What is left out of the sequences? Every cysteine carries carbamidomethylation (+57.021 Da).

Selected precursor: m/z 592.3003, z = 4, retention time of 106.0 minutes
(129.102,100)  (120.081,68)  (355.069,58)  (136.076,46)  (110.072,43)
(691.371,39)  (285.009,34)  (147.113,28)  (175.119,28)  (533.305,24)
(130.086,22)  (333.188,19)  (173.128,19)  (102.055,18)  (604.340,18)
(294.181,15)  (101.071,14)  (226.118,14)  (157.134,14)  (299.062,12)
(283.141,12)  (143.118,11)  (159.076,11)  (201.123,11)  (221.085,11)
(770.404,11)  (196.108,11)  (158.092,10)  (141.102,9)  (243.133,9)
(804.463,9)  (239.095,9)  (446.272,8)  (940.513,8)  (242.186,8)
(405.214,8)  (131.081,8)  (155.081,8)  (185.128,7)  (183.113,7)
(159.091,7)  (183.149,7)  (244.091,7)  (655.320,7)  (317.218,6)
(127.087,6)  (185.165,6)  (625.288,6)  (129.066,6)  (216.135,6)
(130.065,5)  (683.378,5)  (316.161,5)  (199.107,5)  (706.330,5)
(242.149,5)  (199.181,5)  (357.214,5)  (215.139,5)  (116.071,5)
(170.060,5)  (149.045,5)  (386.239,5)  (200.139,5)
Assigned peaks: 175.119 = y(1) +R, 333.188 = y(3) +GT, 446.272 = y(4) +L, 533.305 = y(5) +S, 604.340 = y(6) +A, 691.371 = y(7) +S, 804.463 = y(8) +L, 357.214 = b(3) +KVE, 625.288 = b(11)^2+, 158.092 = y(1)-NH3, 316.161 = y(3)-NH3, 683.378 = b(6)-H2O, 101.071 = Imm-Q, 102.055 = Imm-E
Hits:
1) KVEKDTM(+15.99)SDQALEALSASLGTR (prob. 90%)
Precursor error: -3.1 ppm | Share of listed intensity explained: 22% | Bonds covered: 9 of 21 | Precursor neutral mass: 2365.172 Da | Order taken from the database: K1-E3, K4-A11, L12-A14, G20-T21

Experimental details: Material from Homo sapiens was analysed. Experimental condition: strain: HUVEC (primary human umbilical vein endothelial cells); material: endothelial cells; extract: cytoplasmic protein fraction; treatment: untreated control; method: Q Exactive, data-dependent acquisition, label-free. Proteins were proteolysed with trypsin. Precursor fragmentation: HCD.